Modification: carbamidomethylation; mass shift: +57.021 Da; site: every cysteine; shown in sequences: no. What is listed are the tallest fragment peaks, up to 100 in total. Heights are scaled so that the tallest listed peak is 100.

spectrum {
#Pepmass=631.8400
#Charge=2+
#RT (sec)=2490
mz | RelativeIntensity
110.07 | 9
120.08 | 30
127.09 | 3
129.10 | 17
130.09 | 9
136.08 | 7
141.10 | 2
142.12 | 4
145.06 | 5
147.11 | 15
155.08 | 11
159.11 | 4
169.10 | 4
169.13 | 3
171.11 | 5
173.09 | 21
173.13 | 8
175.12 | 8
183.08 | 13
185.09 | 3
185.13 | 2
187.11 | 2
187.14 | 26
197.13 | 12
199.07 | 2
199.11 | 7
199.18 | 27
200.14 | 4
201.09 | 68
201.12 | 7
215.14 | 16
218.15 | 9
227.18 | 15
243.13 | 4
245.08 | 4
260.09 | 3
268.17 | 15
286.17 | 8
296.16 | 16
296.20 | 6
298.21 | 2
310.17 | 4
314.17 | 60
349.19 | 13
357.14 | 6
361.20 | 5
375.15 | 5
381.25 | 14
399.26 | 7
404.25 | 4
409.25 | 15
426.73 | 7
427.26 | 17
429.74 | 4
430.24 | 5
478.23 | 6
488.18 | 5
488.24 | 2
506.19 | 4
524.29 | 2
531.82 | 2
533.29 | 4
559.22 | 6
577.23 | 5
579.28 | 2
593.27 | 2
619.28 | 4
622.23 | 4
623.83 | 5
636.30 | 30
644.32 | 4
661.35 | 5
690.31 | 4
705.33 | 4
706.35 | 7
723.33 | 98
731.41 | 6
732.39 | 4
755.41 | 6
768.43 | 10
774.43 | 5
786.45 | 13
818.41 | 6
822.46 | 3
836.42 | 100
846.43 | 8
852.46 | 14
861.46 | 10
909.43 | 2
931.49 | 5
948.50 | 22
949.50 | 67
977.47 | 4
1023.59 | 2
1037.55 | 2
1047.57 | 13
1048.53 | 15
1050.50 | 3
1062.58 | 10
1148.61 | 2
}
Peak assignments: 147.11 y1 +K, 218.15 y2 +A, 349.19 y3 +M, 478.23 y4 +E, 579.28 y5 +T, 636.30 y6 +G, 723.33 y7 +S, 836.42 y8 +I, 949.50 y9 +I, 1062.58 y10 +I, 201.09 b2 +EA, 314.17 b3 +I, 427.26 b4 +I, 129.10 y1-H2O, 130.09 y1-NH3, 200.14 y2-H2O, 201.12 y2-NH3, 619.28 y6-NH3, 818.41 y8-H2O, 931.49 y9-H2O, 183.08 b2-H2O, 296.16 b3-H2O, 409.25 b4-H2O, 173.09 a2, 286.17 a3, 399.26 a4, 145.06 internal-SG, 185.13 internal-AI, 199.18 internal-II-CO, 227.18 internal-II, 298.21 internal-AII, 375.15 internal-SGTE
Best candidate: EAIIISGTEMAK
Certainty: 0.90
Also possible: none close
Modifications: none | Theoretical neutral mass: 1261.6588 Da | Source protein: Bifunctional methylenetetrahydrofolate dehydrogenase/cyclohydrolase 2, mitochondrial (MTHFD2L, Q9H903) | Organism: Homo sapiens | Stretches of unproven order: E1-A2

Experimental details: Sample species: Homo sapiens. These are HCD spectra.